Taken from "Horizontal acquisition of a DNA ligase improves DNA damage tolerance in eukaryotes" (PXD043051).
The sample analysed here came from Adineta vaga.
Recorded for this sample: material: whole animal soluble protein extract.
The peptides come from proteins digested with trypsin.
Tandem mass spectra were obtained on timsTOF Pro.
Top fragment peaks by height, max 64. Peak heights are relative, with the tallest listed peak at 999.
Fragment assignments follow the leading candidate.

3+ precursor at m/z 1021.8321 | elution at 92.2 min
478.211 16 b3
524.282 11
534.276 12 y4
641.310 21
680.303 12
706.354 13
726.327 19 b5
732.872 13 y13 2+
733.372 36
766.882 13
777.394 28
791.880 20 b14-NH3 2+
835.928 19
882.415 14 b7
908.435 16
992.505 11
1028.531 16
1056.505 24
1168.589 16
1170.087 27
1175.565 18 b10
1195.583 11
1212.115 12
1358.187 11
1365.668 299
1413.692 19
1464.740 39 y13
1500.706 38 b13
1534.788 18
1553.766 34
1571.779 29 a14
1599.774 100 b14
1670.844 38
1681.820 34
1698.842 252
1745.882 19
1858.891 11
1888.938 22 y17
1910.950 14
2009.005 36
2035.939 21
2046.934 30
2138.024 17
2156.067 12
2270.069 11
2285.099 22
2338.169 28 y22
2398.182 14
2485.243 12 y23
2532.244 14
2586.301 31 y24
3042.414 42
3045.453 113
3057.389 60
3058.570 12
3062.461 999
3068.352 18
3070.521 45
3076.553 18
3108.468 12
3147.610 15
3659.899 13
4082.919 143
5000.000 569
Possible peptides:
* WYQTFGVGHVPNNVIPNVFM[+15.9949]AAAMDLR (probable, 85%)
PTMs: oxidation on M20
Formula: C140H207N37O37S2
Monoisotopic mass: 3062.4895 Da
Precursor error: -4.9 ppm
Intensity explained: 11%
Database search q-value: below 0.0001
Order not fixed by the main ion series: W1-Q3, G6-V7, G8-V10, P11-N13, I15-A23, M24-R27